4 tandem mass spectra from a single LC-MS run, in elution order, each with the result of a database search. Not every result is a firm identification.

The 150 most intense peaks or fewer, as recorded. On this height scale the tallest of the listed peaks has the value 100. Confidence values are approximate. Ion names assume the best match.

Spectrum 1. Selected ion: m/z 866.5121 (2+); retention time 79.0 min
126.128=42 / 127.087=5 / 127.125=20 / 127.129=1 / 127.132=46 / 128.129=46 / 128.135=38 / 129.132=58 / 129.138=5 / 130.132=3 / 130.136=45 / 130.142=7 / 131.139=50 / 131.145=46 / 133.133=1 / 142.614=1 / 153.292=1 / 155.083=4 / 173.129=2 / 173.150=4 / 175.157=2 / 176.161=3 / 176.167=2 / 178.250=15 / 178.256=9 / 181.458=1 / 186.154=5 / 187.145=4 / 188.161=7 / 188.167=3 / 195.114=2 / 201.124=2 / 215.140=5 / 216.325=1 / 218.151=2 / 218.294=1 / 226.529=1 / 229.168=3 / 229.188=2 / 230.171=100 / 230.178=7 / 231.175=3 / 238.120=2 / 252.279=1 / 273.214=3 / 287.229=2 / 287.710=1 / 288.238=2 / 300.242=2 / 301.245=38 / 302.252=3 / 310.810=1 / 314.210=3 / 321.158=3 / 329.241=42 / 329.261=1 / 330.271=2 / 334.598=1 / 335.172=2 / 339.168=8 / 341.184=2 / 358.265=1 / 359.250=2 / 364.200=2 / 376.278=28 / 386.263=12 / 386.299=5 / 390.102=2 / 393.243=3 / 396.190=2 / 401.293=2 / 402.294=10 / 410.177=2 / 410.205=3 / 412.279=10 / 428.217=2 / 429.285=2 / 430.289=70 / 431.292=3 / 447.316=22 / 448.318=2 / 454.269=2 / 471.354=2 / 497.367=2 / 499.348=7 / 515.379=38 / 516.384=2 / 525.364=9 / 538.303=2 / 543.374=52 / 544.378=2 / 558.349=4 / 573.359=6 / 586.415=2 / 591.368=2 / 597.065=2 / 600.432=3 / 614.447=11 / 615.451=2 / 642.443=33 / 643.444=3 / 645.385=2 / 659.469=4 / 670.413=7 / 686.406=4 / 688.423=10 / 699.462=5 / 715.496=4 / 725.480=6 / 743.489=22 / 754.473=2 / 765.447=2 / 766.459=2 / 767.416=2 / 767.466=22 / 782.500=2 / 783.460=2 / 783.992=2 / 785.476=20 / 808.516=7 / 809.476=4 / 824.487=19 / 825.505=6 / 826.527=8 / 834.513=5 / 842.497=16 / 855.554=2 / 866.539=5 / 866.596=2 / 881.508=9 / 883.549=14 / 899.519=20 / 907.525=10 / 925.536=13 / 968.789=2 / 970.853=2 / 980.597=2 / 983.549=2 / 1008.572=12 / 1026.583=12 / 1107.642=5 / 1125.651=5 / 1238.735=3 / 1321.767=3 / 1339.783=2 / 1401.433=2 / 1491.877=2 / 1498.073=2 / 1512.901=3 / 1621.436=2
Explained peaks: 126.128: reporter ion, 127.087: internal GP-CO, 127.125: reporter ion, 127.129: reporter ion, 127.132: reporter ion, 128.129: reporter ion, 128.135: reporter ion, 129.132: reporter ion, 129.138: reporter ion, 130.132: reporter ion, 130.136: reporter ion, 130.142: reporter ion, 131.139: reporter ion, 131.145: reporter ion, 155.083: internal GP, 173.129: internal VT-CO, 187.145: internal TI-CO, 201.124: internal VT, 215.140: internal TI, 230.171: intact tag, 231.175: intact tag isotope, 301.245: a1, 314.210: internal TIV, 329.241: b1, 339.168: internal PP(+15.99)Q, 358.265: y1-H2O, 359.250: y1-NH3, 376.278: y1, 396.190: internal GPP(+15.99)Q, 402.294: a2, 410.205: internal PP(+15.99)QA, 412.279: b2-H2O, 430.289: b2, 431.292: b2 isotope, 447.316: y2, 448.318: y2 isotope, 515.379: a3, 516.384: a3 isotope, 525.364: b3-H2O, 543.374: b3, 544.378: b3 isotope, 558.349: y3-NH3, 614.447: a4, 615.451: a4 isotope, 642.443: b4, 643.444: b4 isotope, 670.413: y4-H2O, 688.423: y4, 715.496: a5, 725.480: b5-H2O, 743.489: b5, 785.476: y5, 826.527: b6-CH4SO, 834.513: p-CH4SO 2+, 842.497: y6, 883.549: b7-CH4SO, 925.536: y7-CH4SO, 980.597: b8-CH4SO, 1026.583: b8-H2O, 1125.651: y9-CH4SO, 1238.735: y10-CH4SO, 1339.783: y11-CH4SO
Assignment: (+229.16)-VTIVTM(+15.99)GPP(+15.99)QAK(+229.16), 65%

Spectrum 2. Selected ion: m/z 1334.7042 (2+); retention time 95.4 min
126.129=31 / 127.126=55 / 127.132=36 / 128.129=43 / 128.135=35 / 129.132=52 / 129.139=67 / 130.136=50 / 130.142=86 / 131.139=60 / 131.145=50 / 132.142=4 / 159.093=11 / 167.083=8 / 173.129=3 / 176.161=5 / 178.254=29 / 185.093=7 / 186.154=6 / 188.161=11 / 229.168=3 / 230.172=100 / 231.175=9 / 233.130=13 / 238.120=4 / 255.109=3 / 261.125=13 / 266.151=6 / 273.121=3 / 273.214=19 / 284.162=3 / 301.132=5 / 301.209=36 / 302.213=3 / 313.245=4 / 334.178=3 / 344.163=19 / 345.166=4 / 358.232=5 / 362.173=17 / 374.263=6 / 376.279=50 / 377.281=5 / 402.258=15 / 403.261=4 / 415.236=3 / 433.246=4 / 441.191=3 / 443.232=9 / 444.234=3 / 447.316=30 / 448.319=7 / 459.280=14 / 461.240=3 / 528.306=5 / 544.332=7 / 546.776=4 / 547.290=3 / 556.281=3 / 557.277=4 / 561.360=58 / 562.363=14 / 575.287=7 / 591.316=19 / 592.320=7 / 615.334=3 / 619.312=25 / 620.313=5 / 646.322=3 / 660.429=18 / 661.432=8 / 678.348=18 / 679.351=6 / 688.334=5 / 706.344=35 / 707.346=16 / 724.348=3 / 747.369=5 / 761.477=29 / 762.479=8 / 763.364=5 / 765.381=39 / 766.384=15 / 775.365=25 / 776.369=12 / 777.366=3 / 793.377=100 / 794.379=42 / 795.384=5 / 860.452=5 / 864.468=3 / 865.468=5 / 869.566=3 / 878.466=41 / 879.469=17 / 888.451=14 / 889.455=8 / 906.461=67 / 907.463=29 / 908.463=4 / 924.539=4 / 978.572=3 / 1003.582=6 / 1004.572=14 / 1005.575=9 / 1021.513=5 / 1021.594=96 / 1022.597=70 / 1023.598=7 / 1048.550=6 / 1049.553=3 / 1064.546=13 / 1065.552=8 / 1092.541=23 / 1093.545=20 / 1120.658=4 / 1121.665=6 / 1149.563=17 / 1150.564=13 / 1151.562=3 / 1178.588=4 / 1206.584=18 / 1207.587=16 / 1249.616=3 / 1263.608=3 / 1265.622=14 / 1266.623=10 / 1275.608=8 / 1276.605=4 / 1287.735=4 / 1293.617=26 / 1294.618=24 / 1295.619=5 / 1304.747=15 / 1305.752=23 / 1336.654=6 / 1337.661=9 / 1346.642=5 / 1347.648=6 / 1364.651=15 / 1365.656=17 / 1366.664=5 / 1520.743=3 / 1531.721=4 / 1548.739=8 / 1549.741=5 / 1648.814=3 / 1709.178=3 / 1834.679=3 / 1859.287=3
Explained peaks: 126.129: reporter ion, 127.126: reporter ion, 127.132: reporter ion, 128.129: reporter ion, 128.135: reporter ion, 129.132: reporter ion, 129.139: reporter ion, 130.136: reporter ion, 130.142: reporter ion, 131.139: reporter ion, 131.145: reporter ion, 132.142: reporter ion isotope, 159.093: imm W, 167.083: internal PS-H2O, 185.093: internal PS, 230.172: intact tag, 231.175: intact tag isotope, 233.130: internal PY-CO, 261.125: internal PY, 266.151: internal PSV-H2O, 273.121: internal GGSA, 273.214: a1, 284.162: internal PSV, 301.132: internal WGG, 301.209: b1, 302.213: b1 isotope, 344.163: internal PYT-H2O, 345.166: internal PYT-H2O isotope, 362.173: internal PYT, 374.263: a2, 376.279: y1, 377.281: y1 isotope, 402.258: b2, 403.261: b2 isotope, 447.316: y2, 448.319: y2 isotope, 459.280: b3, 461.240: internal VPYT, 544.332: y3-NH3, 561.360: y3, 562.363: y3 isotope, 575.287: internal PYTVN, 591.316: a4, 592.320: a4 isotope, 619.312: b4, 620.313: b4 isotope, 646.322: internal PYTVNA, 660.429: y4, 661.432: y4 isotope, 678.348: a5, 679.351: a5 isotope, 688.334: b5-H2O, 706.344: b5, 707.346: b5 isotope, 761.477: y5, 762.479: y5 isotope, 765.381: a6, 766.384: a6 isotope, 775.365: b6-H2O, 776.369: b6-H2O isotope, 777.366: b6-H2O 2nd isotope, 793.377: b6, 794.379: b6 isotope, 795.384: b6 2nd isotope, 878.466: a7, 879.469: a7 isotope, 888.451: b7-H2O, 889.455: b7-H2O isotope, 906.461: b7, 907.463: b7 isotope, 908.463: b7 2nd isotope, 924.539: y6, 1003.582: y7-H2O, 1004.572: y7-NH3, 1005.575: y7-NH3 isotope, 1021.594: y7, 1022.597: y7 isotope, 1023.598: y7 2nd isotope, 1064.546: a8, 1065.552: a8 isotope, 1092.541: b8, 1093.545: b8 isotope, 1120.658: y8, 1149.563: b9, 1150.564: b9 isotope, 1151.562: b9 2nd isotope, 1178.588: a10, 1206.584: b10, 1207.587: b10 isotope, 1265.622: a11, 1266.623: a11 isotope, 1275.608: b11-H2O, 1276.605: b11-H2O isotope, 1293.617: b11, 1294.618: b11 isotope, 1295.619: b11 2nd isotope, 1304.747: y10, 1305.752: y10 isotope, 1336.654: a12, 1337.661: a12 isotope, 1346.642: b12-H2O, 1347.648: b12-H2O isotope, 1364.651: b12, 1365.656: b12 isotope, 1366.664: b12 2nd isotope, 1520.743: a14, 1548.739: b14, 1549.741: b14 isotope
Assignment: (+229.16)-ATGC(+57.02)SSIWGGSAPSVPYTVNAK(+229.16), 99%
Mods: a TMT 6/10/11-plex tag on the N-terminus, carbamidomethylation on C4 and a TMT 6/10/11-plex tag on K22; Calculated mass: 2667.3732 Da; Share of listed intensity explained: 92%; Order not shown by the fragments: P13-S14

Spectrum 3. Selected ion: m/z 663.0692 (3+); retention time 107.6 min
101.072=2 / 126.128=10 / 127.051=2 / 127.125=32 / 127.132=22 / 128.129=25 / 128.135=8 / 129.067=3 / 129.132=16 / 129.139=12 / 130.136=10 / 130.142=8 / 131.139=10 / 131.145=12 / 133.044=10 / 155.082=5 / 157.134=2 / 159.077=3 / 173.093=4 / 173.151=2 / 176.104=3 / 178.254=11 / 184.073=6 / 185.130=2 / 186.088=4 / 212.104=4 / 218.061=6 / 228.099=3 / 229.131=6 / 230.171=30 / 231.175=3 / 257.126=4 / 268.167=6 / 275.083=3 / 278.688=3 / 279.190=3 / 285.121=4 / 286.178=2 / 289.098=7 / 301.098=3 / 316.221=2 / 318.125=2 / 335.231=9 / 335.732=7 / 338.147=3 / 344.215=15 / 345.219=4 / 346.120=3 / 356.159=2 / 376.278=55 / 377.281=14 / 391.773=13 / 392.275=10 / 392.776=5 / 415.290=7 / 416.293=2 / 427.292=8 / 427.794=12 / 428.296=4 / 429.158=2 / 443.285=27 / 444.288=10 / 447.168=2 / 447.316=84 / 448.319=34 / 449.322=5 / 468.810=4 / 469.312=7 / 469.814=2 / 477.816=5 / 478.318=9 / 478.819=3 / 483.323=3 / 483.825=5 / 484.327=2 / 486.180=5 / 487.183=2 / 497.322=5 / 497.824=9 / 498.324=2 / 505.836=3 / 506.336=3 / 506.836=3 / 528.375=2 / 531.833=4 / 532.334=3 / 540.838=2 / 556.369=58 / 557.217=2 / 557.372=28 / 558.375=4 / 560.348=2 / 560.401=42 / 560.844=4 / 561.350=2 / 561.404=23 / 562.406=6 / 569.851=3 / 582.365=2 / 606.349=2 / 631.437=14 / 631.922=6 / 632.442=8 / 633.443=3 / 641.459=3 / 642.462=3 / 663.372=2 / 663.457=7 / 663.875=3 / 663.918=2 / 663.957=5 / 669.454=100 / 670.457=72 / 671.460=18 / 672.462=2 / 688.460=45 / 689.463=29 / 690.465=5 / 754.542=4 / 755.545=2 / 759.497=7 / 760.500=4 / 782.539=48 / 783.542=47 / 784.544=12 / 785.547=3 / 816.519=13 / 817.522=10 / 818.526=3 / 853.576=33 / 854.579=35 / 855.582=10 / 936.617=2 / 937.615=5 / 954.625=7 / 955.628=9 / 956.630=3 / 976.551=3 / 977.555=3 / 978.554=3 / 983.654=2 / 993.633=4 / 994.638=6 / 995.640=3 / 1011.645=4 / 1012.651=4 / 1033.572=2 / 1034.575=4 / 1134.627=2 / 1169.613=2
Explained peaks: 101.072: internal GA-CO, 126.128: reporter ion, 127.125: reporter ion, 127.132: reporter ion, 128.129: reporter ion, 128.135: reporter ion, 129.067: internal GA, 129.132: reporter ion, 129.139: reporter ion, 130.136: reporter ion, 130.142: reporter ion, 131.139: reporter ion, 131.145: reporter ion, 133.044: imm C(cam), 155.082: internal AT-H2O, 157.134: internal LA-CO, 159.077: internal TG, 173.093: internal AT, 185.130: internal LA, 186.088: internal GAG, 218.061: internal GC(+57.02), 230.171: intact tag, 231.175: intact tag isotope, 257.126: internal GAGA, 268.167: internal LAT-H2O, 275.083: internal GC(+57.02)G, 286.178: internal LAT, 289.098: internal C(+57.02)GA, 316.221: y4 2+, 344.215: b1, 345.219: b1 isotope, 346.120: internal GC(+57.02)GA, 376.278: y1, 377.281: y1 isotope, 415.290: a2, 416.293: a2 isotope, 443.285: b2, 444.288: b2 isotope, 447.316: y2, 448.319: y2 isotope, 449.322: y2 2nd isotope, 528.375: a3, 556.369: b3, 557.372: b3 isotope, 558.375: b3 2nd isotope, 560.401: y3, 561.404: y3 isotope, 562.406: y3 2nd isotope, 631.437: y4, 632.442: y4 isotope, 633.443: y4 2nd isotope, 641.459: a4, 669.454: b4, 670.457: b4 isotope, 671.460: b4 2nd isotope, 672.462: b4 3rd isotope, 688.460: y5, 689.463: y5 isotope, 690.465: y5 2nd isotope, 754.542: a5, 755.545: a5 isotope, 759.497: y6, 760.500: y6 isotope, 782.539: b5, 783.542: b5 isotope, 784.544: b5 2nd isotope, 785.547: b5 3rd isotope, 816.519: y7, 817.522: y7 isotope, 818.526: y7 2nd isotope, 853.576: b6, 854.579: b6 isotope, 855.582: b6 2nd isotope, 936.617: b7-H2O, 954.625: b7, 976.551: y8, 977.555: y8 isotope, 978.554: y8 2nd isotope, 983.654: a8, 993.633: b8-H2O, 1011.645: b8, 1012.651: b8 isotope, 1033.572: y9, 1134.627: y10
Assignment: (+229.16)-NVLLLATGC(+57.02)GAGALAK(+229.16), 99%
Mods: a TMT 6/10/11-plex tag on the N-terminus, carbamidomethylation on C9 and a TMT 6/10/11-plex tag on K16; Calculated mass: 1986.1702 Da; Share of listed intensity explained: 81%; Order not shown by the fragments: none

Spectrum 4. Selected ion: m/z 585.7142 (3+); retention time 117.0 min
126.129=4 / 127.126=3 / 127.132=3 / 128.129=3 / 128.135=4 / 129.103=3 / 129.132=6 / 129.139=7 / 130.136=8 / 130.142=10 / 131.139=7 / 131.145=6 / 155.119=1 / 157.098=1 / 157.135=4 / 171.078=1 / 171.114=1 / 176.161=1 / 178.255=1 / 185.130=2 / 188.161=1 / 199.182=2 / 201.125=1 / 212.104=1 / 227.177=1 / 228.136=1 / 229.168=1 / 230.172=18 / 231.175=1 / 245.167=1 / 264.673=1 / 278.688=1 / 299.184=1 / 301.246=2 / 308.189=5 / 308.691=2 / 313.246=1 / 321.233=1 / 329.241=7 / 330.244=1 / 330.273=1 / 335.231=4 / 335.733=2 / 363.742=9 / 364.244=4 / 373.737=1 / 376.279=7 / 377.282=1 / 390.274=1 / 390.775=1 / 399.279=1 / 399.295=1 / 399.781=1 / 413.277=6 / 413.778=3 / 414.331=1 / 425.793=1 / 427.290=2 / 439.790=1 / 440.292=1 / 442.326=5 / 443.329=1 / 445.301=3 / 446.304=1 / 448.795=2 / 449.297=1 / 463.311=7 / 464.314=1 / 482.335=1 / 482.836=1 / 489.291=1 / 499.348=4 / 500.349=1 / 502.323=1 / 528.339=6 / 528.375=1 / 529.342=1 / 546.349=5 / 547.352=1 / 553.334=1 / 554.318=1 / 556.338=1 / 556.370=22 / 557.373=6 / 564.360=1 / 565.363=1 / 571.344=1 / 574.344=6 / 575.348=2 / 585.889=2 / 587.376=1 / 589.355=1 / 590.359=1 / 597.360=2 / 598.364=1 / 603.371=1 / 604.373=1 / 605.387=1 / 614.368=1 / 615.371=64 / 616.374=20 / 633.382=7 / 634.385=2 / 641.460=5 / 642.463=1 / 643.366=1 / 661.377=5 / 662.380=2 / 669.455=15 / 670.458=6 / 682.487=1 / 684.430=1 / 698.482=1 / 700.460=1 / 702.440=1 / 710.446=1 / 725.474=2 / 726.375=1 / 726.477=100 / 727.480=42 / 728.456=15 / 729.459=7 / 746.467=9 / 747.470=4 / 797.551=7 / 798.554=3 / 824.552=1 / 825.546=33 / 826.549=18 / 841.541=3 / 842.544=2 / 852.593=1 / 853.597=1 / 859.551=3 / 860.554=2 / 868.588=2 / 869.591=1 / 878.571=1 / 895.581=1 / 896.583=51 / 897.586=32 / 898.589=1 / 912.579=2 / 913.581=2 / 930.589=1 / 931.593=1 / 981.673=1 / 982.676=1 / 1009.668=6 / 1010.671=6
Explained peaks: 126.129: reporter ion, 127.126: reporter ion, 127.132: reporter ion, 128.129: reporter ion, 128.135: reporter ion, 129.103: internal GV-CO, 129.132: reporter ion, 129.139: reporter ion, 130.136: reporter ion, 130.142: reporter ion, 131.139: reporter ion, 131.145: reporter ion, 157.098: internal GV, 157.135: internal AI-CO, 171.078: internal ST(-18.01), 171.114: internal LG, 185.130: internal AI, 199.182: internal IL-CO, 201.125: internal LS, 227.177: internal IL, 228.136: internal LGG, 230.172: intact tag, 231.175: intact tag isotope, 264.673: y3-H2O 2+, 301.246: a1, 308.189: y4-H2O 2+, 308.691: y4-H2O 2+ isotope, 329.241: b1, 330.244: b1 isotope, 373.737: y5 2+, 376.279: y1, 377.282: y1 isotope, 414.331: a2, 442.326: b2, 443.329: b2 isotope, 445.301: y2-H2O, 446.304: y2-H2O isotope, 463.311: y2, 464.314: y2 isotope, 499.348: b3, 500.349: b3 isotope, 528.339: y3-H2O, 528.375: a4, 529.342: y3-H2O isotope, 546.349: y3, 547.352: y3 isotope, 556.370: b4, 557.373: b4 isotope, 615.371: y4-H2O, 616.374: y4-H2O isotope, 633.382: y4, 634.385: y4 isotope, 641.460: a5, 642.463: a5 isotope, 669.455: b5, 670.458: b5 isotope, 698.482: a6, 726.477: b6, 727.480: b6 isotope, 728.456: y5-H2O, 729.459: y5-H2O isotope, 746.467: y5, 747.470: y5 isotope, 797.551: a7, 798.554: a7 isotope, 825.546: b7, 826.549: b7 isotope, 841.541: y6-H2O, 842.544: y6-H2O isotope, 859.551: y6, 860.554: y6 isotope, 868.588: a8, 869.591: a8 isotope, 878.571: b8-H2O, 896.583: b8, 897.586: b8 isotope, 898.589: b8 2nd isotope, 912.579: y7-H2O, 913.581: y7-H2O isotope, 930.589: y7, 931.593: y7 isotope, 981.673: a9, 982.676: a9 isotope, 1009.668: b9, 1010.671: b9 isotope
Assignment: (+229.16)-VLGGLGVAILST(-18.01)SK(+229.16), 65% or (+229.16)-VLGGLGVAILS(-18.01)TSK(+229.16), 10% or (+229.16)-VLGGLGVAILSTS(-18.01)K(+229.16), 10%
The fragments leave the site open.

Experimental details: Sample origin: Desulfitobacterium hafniense DCB-2. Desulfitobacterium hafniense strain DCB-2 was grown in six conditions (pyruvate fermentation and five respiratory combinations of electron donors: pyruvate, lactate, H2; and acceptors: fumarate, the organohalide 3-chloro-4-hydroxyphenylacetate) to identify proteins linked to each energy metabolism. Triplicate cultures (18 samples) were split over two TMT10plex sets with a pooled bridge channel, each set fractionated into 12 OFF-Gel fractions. The protease here was trypsin. The instrument was Orbitrap Fusion Lumos, and the fragmentation method was HCD.